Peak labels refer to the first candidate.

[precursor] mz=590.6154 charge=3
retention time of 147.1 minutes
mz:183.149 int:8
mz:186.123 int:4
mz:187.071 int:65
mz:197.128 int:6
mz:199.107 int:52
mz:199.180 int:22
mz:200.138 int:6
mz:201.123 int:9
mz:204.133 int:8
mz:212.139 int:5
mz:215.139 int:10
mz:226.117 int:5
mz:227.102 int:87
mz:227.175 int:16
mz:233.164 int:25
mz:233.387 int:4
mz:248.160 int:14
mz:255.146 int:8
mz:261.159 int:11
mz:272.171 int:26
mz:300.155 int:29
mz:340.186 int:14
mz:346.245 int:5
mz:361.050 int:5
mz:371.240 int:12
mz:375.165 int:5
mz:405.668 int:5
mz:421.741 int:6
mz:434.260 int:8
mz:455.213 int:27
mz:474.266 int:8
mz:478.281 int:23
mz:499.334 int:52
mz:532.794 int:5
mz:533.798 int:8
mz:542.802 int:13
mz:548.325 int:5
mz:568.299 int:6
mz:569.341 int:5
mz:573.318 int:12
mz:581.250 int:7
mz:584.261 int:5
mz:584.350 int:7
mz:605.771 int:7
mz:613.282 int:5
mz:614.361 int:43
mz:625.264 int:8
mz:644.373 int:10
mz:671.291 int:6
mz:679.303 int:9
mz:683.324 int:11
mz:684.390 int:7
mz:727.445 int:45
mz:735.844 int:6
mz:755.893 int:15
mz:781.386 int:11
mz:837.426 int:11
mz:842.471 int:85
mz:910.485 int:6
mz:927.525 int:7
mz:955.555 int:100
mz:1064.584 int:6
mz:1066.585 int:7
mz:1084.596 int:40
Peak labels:
- 187.071: b2
- 248.160: y2
- 300.155: b3
- 434.260: y4
- 605.771: y11++
- 679.303: y12++
- 735.844: y13++
Rank 1: GELLFPAINVNDSVTK and an iron(III) ion in place of three protons (+52.911 Da), position not fixed by the fragments, 40% or something unlisted, 60%

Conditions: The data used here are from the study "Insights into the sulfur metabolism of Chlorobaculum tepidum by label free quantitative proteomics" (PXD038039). Organism of origin: Chlorobaculum tepidum TLS. Recorded for this sample: material: whole cell lysate; time: 40 hours post incubation. Proteins were cut into peptides with trypsin. Fragmentation was done with HCD.